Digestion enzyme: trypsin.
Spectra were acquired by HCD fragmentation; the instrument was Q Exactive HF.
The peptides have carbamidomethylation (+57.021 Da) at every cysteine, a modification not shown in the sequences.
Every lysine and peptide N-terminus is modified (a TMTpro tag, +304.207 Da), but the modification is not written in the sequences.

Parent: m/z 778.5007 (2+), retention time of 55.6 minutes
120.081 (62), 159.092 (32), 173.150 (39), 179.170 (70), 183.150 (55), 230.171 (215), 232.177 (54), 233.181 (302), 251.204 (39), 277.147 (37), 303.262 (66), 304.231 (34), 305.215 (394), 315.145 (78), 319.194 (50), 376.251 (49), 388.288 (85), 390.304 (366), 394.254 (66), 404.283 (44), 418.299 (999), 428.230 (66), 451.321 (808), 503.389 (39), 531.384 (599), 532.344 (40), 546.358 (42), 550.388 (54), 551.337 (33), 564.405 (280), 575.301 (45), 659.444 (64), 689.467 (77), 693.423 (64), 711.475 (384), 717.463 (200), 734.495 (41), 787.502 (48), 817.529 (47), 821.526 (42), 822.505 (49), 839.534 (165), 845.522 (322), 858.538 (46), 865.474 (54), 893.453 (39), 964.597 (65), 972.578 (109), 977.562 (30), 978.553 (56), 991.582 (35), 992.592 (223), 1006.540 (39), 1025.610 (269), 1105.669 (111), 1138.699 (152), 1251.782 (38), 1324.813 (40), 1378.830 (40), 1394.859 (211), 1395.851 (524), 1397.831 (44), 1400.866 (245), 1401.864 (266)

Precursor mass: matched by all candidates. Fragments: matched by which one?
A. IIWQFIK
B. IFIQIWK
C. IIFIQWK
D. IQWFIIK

(A)
Looking at matched b and y ions, we get 12 for A, 4 for B, 6 for C and 7 for D.

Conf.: 99%
Fragment assignments: [(451.321, "y_1"), (564.405, "y_2"), (711.475, "y_3"), (839.534, "y_4"), (1025.610, "y_5"), (1138.699, "y_6"), (418.299, "b_1"), (531.384, "b_2"), (717.463, "b_3"), (845.522, "b_4"), (992.592, "b_5"), (1105.669, "b_6"), (821.526, "y_4-H2O"), (822.505, "y_4-NH3"), (390.304, "a_1"), (503.389, "a_2"), (689.467, "a_3"), (817.529, "a_4"), (964.597, "a_5"), (315.145, "internal WQ"), (428.230, "internal IWQ"), (575.301, "internal IWQF"), (120.081, "immonium F"), (159.092, "immonium W"), (305.215, "cleaved tag")]